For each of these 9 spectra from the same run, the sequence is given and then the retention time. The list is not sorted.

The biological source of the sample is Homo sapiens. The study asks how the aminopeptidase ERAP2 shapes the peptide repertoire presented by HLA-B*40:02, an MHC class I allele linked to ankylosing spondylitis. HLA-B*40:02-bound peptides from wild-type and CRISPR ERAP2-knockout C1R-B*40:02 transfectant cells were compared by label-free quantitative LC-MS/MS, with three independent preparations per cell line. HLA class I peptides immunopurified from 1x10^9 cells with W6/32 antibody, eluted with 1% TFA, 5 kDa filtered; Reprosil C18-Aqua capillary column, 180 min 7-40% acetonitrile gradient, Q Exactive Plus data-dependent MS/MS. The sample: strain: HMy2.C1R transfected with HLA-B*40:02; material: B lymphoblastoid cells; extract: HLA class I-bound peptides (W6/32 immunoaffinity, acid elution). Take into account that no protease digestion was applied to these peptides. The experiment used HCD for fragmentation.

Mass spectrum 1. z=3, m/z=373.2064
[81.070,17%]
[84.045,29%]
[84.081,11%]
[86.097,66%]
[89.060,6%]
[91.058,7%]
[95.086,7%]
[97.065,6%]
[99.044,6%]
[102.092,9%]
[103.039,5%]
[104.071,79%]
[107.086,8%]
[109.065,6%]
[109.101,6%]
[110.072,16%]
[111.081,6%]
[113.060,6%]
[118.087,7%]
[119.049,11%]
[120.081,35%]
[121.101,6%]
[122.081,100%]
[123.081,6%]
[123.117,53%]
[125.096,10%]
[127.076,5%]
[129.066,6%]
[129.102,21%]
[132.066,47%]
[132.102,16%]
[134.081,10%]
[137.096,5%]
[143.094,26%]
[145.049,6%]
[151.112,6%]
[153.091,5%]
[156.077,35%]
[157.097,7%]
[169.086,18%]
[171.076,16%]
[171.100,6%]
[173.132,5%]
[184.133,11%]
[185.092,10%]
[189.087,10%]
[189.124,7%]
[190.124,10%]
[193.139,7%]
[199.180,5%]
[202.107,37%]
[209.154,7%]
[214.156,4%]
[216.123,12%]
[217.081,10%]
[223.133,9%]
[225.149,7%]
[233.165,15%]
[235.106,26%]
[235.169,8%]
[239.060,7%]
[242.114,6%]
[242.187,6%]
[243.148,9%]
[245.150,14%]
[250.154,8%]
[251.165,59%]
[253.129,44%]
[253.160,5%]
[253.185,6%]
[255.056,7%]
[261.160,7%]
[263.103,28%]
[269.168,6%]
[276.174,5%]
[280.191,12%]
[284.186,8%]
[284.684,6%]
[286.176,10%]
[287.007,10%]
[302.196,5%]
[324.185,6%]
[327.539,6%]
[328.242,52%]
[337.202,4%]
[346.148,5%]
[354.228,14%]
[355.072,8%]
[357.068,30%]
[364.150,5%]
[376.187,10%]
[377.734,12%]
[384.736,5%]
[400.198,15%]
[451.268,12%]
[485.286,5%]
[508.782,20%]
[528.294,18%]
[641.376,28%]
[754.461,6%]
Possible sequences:
#1 TDFILKFPH, probability 99%
Peaks accounted for: 84.08 [imm(K-NH3)] | 86.10 [imm(L/I)] | 110.07 [imm(H)] | 120.08 [imm(F)] | 156.08 [y1+] | 189.09 [a2+] | 217.08 [b2+] | 253.13 [y2+] | 364.15 [b3+] | 376.19 [int DFI] | 377.73 [y6++] | 400.20 [y3+] | 451.27 [y7++] | 508.78 [y8++] | 528.29 [y4+] | 641.38 [y5+] | 754.46 [y6+]
Eluted at 81.0 min

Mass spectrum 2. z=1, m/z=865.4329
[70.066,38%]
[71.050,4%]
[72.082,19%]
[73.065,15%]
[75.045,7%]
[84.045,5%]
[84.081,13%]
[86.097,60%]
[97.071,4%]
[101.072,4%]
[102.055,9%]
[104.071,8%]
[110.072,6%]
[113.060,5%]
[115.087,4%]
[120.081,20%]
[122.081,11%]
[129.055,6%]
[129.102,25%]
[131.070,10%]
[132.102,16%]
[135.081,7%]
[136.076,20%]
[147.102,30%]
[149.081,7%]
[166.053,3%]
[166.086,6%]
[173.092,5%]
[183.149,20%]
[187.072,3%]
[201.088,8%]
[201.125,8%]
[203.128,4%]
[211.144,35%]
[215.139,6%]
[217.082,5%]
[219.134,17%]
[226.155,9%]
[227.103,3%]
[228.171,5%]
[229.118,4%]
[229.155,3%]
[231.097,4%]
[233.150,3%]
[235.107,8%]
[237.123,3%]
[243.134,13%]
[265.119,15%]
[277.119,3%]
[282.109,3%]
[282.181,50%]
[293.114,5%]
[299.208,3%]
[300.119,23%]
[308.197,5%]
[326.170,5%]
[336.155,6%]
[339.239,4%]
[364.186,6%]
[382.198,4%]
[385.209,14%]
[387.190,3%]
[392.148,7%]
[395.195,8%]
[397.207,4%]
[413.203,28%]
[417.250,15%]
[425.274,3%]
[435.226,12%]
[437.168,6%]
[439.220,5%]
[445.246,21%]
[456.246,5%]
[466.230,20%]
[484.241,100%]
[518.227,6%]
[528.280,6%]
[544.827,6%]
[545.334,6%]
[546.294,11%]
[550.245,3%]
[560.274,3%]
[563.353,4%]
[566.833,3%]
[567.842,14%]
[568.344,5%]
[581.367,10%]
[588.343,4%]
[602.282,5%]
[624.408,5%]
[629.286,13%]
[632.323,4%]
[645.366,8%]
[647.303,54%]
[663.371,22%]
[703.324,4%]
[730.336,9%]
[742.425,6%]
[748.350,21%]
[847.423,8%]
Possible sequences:
#1 SDPLAYTV, probability 99%
Peaks accounted for: 70.07 [imm(P)] | 72.08 [imm(V)] | 86.10 [imm(L/I)] | 136.08 [imm(Y)] | 183.15 [int PL-CO] | 201.13 [y2-H2O+] | 211.14 [int PL] | 219.13 [y2+] | 235.11 [int AY] | 237.12 [int YT-CO] | 265.12 [int YT] | 282.18 [int PLA] | 300.12 [b3+] | 326.17 [int DPL] | 336.16 [int AYT] | 364.19 [y3-H2O+] | 382.20 [y3+] | 385.21 [a4+] | 395.20 [b4-H2O+] | 397.21 [int DPLA] | 413.20 [b4+] | 435.23 [y4-H2O+] | 445.25 [int PLAY] | 456.25 [a5+] | 466.23 [b5-H2O+] | 484.24 [b5+] | 546.29 [int PLAYT] | 629.29 [b6-H2O+] | 645.37 [y6-H2O+] | 647.30 [b6+] | 663.37 [y6+] | 730.34 [b7-H2O+] | 748.35 [b7+] | 847.42 [prec-H2O+]
Eluted at 71.0 min

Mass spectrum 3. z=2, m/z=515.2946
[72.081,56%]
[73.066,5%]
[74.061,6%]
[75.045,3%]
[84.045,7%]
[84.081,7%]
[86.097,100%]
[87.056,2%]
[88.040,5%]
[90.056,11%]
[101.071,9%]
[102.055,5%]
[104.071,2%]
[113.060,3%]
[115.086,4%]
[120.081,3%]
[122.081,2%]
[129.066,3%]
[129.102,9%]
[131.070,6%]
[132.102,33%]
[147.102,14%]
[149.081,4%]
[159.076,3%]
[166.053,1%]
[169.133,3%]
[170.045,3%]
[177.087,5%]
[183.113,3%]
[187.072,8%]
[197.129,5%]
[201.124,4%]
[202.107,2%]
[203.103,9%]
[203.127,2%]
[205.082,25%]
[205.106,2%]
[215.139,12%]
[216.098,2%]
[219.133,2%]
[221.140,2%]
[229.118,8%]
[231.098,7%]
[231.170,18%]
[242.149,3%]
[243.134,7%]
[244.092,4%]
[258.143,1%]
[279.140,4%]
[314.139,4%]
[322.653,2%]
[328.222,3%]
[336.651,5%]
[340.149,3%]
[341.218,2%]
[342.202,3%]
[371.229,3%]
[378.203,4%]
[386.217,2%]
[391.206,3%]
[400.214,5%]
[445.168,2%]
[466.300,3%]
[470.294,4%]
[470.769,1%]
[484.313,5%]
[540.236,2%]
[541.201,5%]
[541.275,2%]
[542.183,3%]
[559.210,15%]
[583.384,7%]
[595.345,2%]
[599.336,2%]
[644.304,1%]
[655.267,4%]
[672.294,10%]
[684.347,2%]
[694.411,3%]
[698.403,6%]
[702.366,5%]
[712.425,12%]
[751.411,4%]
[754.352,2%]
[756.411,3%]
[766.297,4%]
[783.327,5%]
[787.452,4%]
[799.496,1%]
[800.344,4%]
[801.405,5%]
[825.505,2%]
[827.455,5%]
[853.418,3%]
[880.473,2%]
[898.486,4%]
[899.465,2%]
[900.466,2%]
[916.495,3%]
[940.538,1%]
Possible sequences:
#1 IEKIVEIDA, probability 99%
Peaks accounted for: 72.08 [imm(V)] | 84.05 [imm(E-H2O)] | 84.08 [imm(K-NH3)] | 86.10 [imm(L/I)] | 88.04 [imm(D)] | 90.06 [y1+] | 102.06 [imm(E)] | 187.07 [y2-H2O+] | 201.12 [int VE-CO] | 205.08 [y2+] | 215.14 [a2+] | 229.12 [int VE] | 243.13 [b2+] | 258.14 [int EK] | 342.20 [int IVE] | 371.23 [b3+] | 466.30 [b4-H2O+] | 470.29 [int EKIV] | 470.77 [b8++] | 484.31 [b4+] | 583.38 [b5+] | 694.41 [b6-H2O+] | 712.43 [b6+] | 787.45 [y7+] | 825.51 [b7+] | 898.49 [y8-H2O+] | 899.47 [y8-NH3+] | 900.47 [y8-NH3+ M+1] | 916.50 [y8+] | 940.54 [b8+]
Eluted at 60.7 min

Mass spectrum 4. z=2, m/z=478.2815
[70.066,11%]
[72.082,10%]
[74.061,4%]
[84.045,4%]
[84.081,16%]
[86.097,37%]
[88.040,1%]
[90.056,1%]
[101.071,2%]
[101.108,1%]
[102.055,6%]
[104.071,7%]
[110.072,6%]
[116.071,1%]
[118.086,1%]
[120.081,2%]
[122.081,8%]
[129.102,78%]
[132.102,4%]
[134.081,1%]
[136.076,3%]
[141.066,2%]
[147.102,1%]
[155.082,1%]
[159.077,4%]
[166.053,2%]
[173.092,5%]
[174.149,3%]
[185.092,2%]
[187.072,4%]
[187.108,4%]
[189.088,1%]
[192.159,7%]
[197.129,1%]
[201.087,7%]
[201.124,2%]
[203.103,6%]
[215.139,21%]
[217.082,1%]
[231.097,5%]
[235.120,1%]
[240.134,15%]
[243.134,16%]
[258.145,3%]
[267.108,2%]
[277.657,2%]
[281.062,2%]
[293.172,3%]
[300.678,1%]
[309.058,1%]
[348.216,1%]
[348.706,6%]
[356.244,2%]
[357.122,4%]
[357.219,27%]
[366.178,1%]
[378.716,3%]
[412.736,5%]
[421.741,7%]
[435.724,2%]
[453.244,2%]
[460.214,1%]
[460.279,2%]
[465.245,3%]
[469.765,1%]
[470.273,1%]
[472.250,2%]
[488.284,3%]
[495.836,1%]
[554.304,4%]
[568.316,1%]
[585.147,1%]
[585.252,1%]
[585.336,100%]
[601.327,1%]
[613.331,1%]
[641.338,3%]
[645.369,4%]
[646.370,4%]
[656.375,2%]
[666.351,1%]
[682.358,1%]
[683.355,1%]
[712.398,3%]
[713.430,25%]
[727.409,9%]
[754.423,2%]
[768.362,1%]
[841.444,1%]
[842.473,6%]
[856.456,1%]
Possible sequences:
#1 LEKPAREL, probability 99%
Peaks accounted for: 70.07 [imm(P)] | 84.05 [imm(E-H2O)] | 84.08 [imm(K-NH3)] | 86.10 [imm(L/I)] | 101.11 [imm(K)] | 102.06 [imm(E)] | 132.10 [y1+] | 215.14 [a2+] | 240.13 [int EK-H2O] | 243.13 [b2+] | 258.15 [int EK] | 293.17 [y5++] | 348.22 [b6++] | 348.71 [y6-NH3++] | 357.22 [y6++] | 412.74 [b7++] | 421.74 [y7++] | 469.77 [prec-NH3++] | 470.27 [y4-H2O+] | 488.28 [y4+] | 585.34 [y5+] | 713.43 [y6+] | 842.47 [y7+]
Eluted at 31.6 min

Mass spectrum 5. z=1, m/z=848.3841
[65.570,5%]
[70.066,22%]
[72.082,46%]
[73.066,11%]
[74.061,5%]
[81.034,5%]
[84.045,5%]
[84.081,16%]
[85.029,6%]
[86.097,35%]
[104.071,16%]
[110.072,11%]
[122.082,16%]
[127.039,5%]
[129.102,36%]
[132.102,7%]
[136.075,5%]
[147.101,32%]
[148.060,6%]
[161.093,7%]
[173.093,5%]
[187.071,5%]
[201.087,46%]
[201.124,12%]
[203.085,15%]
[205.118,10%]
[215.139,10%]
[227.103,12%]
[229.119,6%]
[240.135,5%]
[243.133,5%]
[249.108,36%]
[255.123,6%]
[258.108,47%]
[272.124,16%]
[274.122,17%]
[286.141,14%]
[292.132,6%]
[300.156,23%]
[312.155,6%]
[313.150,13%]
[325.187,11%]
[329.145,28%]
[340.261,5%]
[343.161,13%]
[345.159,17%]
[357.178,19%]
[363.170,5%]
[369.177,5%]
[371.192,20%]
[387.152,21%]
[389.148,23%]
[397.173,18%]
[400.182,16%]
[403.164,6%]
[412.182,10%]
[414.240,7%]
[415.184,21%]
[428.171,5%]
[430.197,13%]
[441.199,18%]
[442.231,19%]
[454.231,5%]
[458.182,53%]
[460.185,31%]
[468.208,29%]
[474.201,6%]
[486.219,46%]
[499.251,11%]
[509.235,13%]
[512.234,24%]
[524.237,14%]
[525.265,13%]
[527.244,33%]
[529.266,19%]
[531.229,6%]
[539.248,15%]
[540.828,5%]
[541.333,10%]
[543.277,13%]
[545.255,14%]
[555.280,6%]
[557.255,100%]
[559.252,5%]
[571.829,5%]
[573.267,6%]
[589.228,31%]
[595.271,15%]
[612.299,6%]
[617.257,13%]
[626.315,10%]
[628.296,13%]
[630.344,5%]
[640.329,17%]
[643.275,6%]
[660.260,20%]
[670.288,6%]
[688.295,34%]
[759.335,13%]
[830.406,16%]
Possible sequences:
#1 AEVDAAMAA, probability 99%
Peaks accounted for: 72.08 [imm(V)] | 84.05 [imm(E-H2O)] | 161.09 [y2+] | 173.09 [a2+] | 201.09 [b2+] | 258.11 [int DAA] | 274.12 [y3-H2O+] | 286.14 [int VDA] | 292.13 [y3+] | 300.16 [b3+] | 345.16 [y4-H2O+] | 357.18 [int VDAA] | 363.17 [y4+] | 389.15 [int DAAM] | 397.17 [b4-H2O+] | 415.18 [b4+] | 468.21 [b5-H2O+] | 486.22 [b5+] | 529.27 [a6+] | 531.23 [y6-H2O+] | 539.25 [b6-H2O+] | 557.26 [b6+] | 670.29 [b7-H2O+] | 688.30 [b7+] | 759.34 [b8+]
Eluted at 45.0 min

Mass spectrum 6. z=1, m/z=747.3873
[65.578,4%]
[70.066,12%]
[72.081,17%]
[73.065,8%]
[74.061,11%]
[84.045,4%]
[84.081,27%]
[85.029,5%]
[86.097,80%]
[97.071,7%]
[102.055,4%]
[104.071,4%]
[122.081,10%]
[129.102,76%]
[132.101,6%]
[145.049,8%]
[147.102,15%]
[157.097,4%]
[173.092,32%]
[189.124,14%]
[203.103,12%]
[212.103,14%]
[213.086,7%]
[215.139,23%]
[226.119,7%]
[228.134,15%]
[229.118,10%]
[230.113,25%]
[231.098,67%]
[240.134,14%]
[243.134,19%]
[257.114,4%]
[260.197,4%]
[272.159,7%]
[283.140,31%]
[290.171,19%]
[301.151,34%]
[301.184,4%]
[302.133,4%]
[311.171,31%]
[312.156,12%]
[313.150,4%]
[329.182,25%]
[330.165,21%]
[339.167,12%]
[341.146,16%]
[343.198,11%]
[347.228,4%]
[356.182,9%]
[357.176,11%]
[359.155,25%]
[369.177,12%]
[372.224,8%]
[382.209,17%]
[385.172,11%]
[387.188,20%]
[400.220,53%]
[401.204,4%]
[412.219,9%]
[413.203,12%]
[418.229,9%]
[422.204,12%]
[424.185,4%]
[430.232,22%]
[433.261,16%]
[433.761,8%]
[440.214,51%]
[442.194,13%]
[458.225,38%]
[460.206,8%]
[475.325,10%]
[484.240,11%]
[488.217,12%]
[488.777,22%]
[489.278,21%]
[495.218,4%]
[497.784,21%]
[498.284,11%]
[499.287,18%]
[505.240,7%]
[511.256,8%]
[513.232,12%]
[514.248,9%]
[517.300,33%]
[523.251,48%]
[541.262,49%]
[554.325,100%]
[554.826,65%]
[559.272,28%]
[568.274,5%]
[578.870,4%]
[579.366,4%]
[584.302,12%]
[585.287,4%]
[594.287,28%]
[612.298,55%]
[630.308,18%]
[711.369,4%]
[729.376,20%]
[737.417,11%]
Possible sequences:
#1 TEVGATAV, probability 99%
Peaks accounted for: 72.08 [imm(V)] | 74.06 [a1+] | 84.05 [imm(E-H2O)] | 102.06 [imm(E)] | 189.12 [y2+] | 203.10 [a2+] | 212.10 [int GAT-H2O] | 228.13 [int VGA] | 230.11 [int GAT] | 231.10 [b2+] | 272.16 [y3-H2O+] | 290.17 [y3+] | 301.15 [int GATA] | 329.18 [int VGAT] | 330.17 [b3+] | 343.20 [y4-H2O+] | 357.18 [int EVGA] | 369.18 [b4-H2O+] | 387.19 [b4+] | 400.22 [y5-H2O+] | 418.23 [y5+] | 430.23 [a5+] | 440.21 [b5-H2O+] | 458.23 [b5+] | 499.29 [y6-H2O+] | 517.30 [y6+] | 541.26 [b6-H2O+] | 559.27 [b6+] | 612.30 [b7-H2O+] | 630.31 [b7+] | 729.38 [prec-H2O+]
Eluted at 38.1 min

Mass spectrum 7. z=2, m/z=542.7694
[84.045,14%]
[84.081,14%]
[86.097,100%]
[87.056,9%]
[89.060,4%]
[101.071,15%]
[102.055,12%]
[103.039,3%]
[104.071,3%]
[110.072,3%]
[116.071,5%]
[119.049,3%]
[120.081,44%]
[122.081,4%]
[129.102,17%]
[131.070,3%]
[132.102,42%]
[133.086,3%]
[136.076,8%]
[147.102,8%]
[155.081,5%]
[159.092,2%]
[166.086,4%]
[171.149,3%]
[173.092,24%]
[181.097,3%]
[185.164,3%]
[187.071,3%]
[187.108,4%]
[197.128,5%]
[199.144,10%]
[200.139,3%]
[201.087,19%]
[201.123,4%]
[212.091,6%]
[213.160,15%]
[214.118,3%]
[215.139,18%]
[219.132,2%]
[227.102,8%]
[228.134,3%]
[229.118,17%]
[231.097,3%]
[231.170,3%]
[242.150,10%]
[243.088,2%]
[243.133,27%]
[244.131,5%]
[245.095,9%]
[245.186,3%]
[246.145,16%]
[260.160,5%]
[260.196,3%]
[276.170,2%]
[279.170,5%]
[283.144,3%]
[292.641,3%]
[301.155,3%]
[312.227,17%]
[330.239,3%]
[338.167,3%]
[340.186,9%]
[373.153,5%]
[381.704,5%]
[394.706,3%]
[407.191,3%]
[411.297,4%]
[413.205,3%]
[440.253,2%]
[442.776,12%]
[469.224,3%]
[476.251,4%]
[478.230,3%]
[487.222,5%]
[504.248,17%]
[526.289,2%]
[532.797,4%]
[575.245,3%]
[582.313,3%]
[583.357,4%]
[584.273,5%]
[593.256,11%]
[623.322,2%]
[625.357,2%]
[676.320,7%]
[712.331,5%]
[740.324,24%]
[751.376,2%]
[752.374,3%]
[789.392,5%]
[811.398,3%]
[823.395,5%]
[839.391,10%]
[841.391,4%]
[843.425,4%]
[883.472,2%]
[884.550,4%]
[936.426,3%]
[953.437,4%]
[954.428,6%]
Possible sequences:
#1 KDYADFVNL, probability 99%
Peaks accounted for: 84.08 [imm(K-NH3)] | 86.10 [imm(L/I)] | 87.06 [imm(N)] | 120.08 [imm(F)] | 132.10 [y1+] | 136.08 [imm(Y)] | 227.10 [b2-NH3+] | 228.13 [y2-H2O+] | 229.12 [y2-NH3+] | 244.13 [b2+] | 246.15 [y2+] | 407.19 [b3+] | 478.23 [b4+] | 575.25 [b5-H2O+] | 593.26 [b5+] | 712.33 [a6+] | 740.32 [b6+] | 811.40 [a7+] | 823.40 [y7-H2O+] | 839.39 [b7+] | 953.44 [b8+]
Eluted at 79.6 min

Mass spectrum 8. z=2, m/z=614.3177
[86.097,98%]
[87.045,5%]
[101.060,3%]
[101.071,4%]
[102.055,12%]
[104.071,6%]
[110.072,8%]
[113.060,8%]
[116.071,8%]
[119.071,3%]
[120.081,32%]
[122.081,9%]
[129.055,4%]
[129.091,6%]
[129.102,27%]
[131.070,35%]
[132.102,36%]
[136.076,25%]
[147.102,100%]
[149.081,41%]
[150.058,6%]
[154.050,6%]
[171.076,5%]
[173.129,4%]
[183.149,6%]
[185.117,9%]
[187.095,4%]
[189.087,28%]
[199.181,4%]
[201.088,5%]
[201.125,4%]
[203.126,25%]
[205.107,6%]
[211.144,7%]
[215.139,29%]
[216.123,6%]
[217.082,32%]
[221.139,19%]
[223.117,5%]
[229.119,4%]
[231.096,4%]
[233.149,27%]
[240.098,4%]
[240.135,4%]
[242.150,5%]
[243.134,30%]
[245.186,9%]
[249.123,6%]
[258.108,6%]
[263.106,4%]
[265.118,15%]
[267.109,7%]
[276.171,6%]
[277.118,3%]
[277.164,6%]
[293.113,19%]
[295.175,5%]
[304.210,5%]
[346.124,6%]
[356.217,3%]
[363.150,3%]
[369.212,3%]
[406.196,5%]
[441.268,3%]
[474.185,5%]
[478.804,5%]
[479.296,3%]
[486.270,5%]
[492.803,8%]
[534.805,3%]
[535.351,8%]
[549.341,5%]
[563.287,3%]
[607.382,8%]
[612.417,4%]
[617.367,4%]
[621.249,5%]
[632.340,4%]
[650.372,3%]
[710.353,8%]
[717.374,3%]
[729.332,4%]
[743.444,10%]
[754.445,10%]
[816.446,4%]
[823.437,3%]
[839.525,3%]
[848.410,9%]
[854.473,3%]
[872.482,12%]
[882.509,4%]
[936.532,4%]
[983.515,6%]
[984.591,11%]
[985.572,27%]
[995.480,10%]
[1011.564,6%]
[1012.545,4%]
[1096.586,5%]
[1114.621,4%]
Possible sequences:
#1 SEEQFKVFTL, probability 99%
Peaks accounted for: 86.10 [imm(L/I)] | 101.07 [imm(Q)] | 102.06 [imm(E)] | 120.08 [imm(F)] | 132.10 [y1+] | 189.09 [a2+] | 215.14 [y2-H2O+] | 217.08 [b2+] | 233.15 [y2+] | 346.12 [b3+] | 369.21 [y6-NH3++] | 474.19 [b4+] | 607.38 [y5+] | 621.25 [b5+] | 754.45 [y6+] | 848.41 [b7+] | 882.51 [y7+] | 995.48 [b8+] | 1011.56 [y8+]
Eluted at 87.8 min

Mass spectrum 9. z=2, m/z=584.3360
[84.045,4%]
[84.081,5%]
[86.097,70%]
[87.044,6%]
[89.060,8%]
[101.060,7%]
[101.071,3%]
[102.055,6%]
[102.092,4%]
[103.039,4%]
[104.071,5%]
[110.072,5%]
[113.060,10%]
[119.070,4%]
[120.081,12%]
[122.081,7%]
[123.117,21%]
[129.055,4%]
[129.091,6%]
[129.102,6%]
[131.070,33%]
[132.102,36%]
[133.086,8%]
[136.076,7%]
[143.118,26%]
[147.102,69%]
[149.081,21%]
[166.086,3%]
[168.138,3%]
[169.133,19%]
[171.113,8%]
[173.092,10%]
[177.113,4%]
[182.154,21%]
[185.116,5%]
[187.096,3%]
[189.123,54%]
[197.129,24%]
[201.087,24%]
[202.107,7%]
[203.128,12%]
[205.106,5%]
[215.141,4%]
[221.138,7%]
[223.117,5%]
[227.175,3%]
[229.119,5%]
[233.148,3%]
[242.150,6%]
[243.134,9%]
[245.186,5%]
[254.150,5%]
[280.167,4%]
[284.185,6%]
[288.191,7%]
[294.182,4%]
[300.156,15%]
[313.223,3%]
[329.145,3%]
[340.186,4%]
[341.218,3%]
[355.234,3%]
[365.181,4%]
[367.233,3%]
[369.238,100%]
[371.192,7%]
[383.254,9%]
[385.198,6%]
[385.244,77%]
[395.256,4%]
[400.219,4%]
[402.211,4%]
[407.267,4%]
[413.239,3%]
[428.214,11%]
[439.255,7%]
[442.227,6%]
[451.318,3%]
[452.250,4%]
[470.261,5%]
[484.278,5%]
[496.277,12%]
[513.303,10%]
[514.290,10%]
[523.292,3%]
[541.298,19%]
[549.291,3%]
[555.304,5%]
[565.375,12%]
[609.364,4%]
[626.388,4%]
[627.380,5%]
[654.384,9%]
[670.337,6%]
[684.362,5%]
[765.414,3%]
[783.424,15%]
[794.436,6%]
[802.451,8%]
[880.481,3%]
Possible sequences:
#1 AEVAGILEPVGL, probability 99%
Peaks accounted for: 84.05 [imm(E-H2O)] | 86.10 [imm(L/I)] | 102.06 [imm(E)] | 132.10 [y1+] | 171.11 [y2-H2O+] | 173.09 [a2+] | 189.12 [y2+] | 201.09 [b2+] | 242.15 [int AGI] | 254.15 [int PVG] | 288.19 [y3+] | 300.16 [b3+] | 340.19 [int LEP] | 341.22 [int VAGI] | 355.23 [int AGIL] | 367.23 [y4-H2O+] | 371.19 [b4+] | 385.24 [y4+] | 400.22 [a5+] | 413.24 [int GILE] | 428.21 [b5+] | 439.26 [int LEPV] | 496.28 [y5-H2O+] | 513.30 [a6+] | 514.29 [y5+] | 523.29 [b6-H2O+] | 541.30 [b6+] | 609.36 [y6-H2O+] | 626.39 [a7+] | 654.38 [b7+] | 765.41 [b8-H2O+] | 783.42 [b8+] | 880.48 [b9+]
Eluted at 99.2 min